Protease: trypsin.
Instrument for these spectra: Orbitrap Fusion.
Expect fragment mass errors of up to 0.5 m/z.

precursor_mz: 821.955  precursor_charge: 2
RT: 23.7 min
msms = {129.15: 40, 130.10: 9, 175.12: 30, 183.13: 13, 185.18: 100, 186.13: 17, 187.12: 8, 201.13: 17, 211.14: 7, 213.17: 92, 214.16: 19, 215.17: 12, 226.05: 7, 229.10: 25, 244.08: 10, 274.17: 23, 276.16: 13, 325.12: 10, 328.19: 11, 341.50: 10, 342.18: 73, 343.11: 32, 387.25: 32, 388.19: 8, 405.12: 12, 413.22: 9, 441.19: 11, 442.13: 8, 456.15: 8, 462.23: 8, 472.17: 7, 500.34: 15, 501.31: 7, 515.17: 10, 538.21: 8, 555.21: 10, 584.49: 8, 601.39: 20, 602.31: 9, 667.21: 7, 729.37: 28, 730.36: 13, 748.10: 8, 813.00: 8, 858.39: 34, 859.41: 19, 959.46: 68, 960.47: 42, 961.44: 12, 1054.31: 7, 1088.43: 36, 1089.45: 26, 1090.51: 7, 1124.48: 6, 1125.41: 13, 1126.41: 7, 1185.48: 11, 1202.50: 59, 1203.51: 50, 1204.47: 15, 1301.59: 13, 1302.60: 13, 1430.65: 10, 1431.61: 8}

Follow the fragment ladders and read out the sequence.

The precursor, m/z 821.955 with charge state 2+, has neutral mass 1641.895 Da.

y series read C-terminus first; origin at water plus a proton (19.018):
y1 175.12: +156.10 = R
y2 274.17: +99.05 = V
y3 387.25: +113.08 = L/I
y4 500.34: +113.09 = L/I
y5 601.39: +101.05 = T
y6 729.37: +127.98 = K/Q
y7 858.39: +129.02 = E
y8 959.46: +101.07 = T
y9 1088.43: +128.97 = E
y10 1202.50: +114.07 = N
y11 1301.59: +99.09 = V
y12 1430.65: +129.06 = E
What is left from the last y ion to MH+: 212.25 = a gap (could be D + P, or L/I + V, in either order)

b ladder, read from the N-terminal end, beginning with a proton (1.007):
b2 213.17: +212.16 = a gap (could be D + P, or L/I + V, in either order)
b3 342.18: +129.01 = E
b4 441.19: +99.01 = V
b5 555.21: +114.02 = N

What the steps support is [gap 212.16]EVNETE(K/Q)TLLVR; they leave the rest open. L stands for leucine or isoleucine, which have the same mass.

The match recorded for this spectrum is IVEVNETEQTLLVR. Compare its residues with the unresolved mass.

Gap 212.16 -> IV (212.152)
Calculated mass 1641.894 Da; observed 1641.895 Da.

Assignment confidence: firm, 99%
Assigned peaks:
  175.12 y(1) +R
  274.17 y(2) +V
  387.25 y(3) +L
  500.34 y(4) +L
  601.39 y(5) +T
  729.37 y(6) +Q
  858.39 y(7) +E
  959.46 y(8) +T
  1088.43 y(9) +E
  1202.50 y(10) +N
  1301.59 y(11) +V
  1430.65 y(12) +E
  213.17 b(2) +IV
  342.18 b(3) +E
  441.19 b(4) +V
  555.21 b(5) +N
  584.49 y(5)-NH3
  325.12 b(3)-NH3
  538.21 b(5)-NH3
  667.21 b(6)-NH3
  185.18 a(2)
  413.22 a(4)
  813.00 precursor-H2O++
  388.19 y(3) M+1
  602.31 y(5) M+1
  730.36 y(6) M+1
  859.41 y(7) M+1
  960.47 y(8) M+1
  1089.45 y(9) M+1
  1203.51 y(10) M+1
  1302.60 y(11) M+1
  1431.61 y(12) M+1